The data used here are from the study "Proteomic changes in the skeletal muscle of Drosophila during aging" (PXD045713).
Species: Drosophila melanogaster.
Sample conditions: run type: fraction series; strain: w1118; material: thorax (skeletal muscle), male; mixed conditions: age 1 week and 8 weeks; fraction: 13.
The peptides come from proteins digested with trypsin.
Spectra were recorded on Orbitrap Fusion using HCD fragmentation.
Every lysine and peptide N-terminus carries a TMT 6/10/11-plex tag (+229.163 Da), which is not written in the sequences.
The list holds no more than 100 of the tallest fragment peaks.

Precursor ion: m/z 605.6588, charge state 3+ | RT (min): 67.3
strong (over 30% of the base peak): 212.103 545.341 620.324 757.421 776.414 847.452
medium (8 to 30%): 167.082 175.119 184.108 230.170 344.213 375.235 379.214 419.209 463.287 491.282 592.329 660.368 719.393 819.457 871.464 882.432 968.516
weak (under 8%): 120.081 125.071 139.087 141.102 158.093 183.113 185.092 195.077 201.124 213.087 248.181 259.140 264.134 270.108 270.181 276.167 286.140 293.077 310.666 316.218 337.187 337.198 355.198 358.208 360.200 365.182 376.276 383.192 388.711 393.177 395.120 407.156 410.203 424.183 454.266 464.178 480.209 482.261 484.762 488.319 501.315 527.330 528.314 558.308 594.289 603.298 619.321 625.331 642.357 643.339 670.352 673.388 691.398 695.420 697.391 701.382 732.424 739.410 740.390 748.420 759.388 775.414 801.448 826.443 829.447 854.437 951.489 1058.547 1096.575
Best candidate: NFEVGAPNPDGIVTR
Certainty: firm, 99%
Elemental formula: C77[13C]4H128N21[15N]O25
Monoisotopic mass: 1813.9526 Da
Precursor mass error: +1.1 ppm
Intensity explained: 88%
Source protein: MIP06012p (CG10135, Q9VG26)
Protein's organism: Drosophila melanogaster
Assignments:
| m/z | ion |
|---|---|
| 120.08 | immonium F |
| 158.09 | y1-NH3 |
| 175.12 | y1 |
| 183.11 | int. VT-H2O |
| 184.11 | int. PN-CO |
| 185.09 | int. PD-CO |
| 201.12 | int. VT |
| 212.10 | int. PN |
| 213.09 | int. PD |
| 230.17 | cleaved tag |
| 259.14 | y2-NH3 |
| 270.11 | int. PDG |
| 270.18 | int. GIV |
| 276.17 | y2 |
| 286.14 | int. EVG |
| 316.22 | a1 |
| 344.21 | b1 |
| 358.21 | y3-NH3 |
| 375.24 | y3 |
| 379.21 | y7^2+ |
| 383.19 | int. PDGI |
| 424.18 | int. PNPD |
| 463.29 | a2 |
| 482.26 | int. PDGIV |
| 484.76 | y9^2+ |
| 488.32 | y4 |
| 491.28 | b2 |
| 527.33 | y5-H2O |
| 528.31 | y5-NH3 |
| 545.34 | y5 |
| 592.33 | a3 |
| 594.29 | int. PNPDGI |
| 603.30 | b3-NH3 |
| 620.32 | b3 |
| 642.36 | y6-H2O |
| 643.34 | y6-NH3 |
| 660.37 | y6 |
| 691.40 | a4 |
| 701.38 | b4-H2O |
| 719.39 | b4 |
| 739.41 | y7-H2O |
| 740.39 | y7-NH3 |
| 748.42 | a5 |
| 757.42 | y7 |
| 759.39 | b5-NH3 |
| 776.41 | b5 |
| 819.46 | a6 |
| 829.45 | b6-H2O |
| 847.45 | b6 |
| 854.44 | y8-NH3 |
| 871.46 | y8 |
| 951.49 | y9-NH3 |
| 968.52 | y9 |
| 1058.55 | b8 |
| 1096.58 | y11 |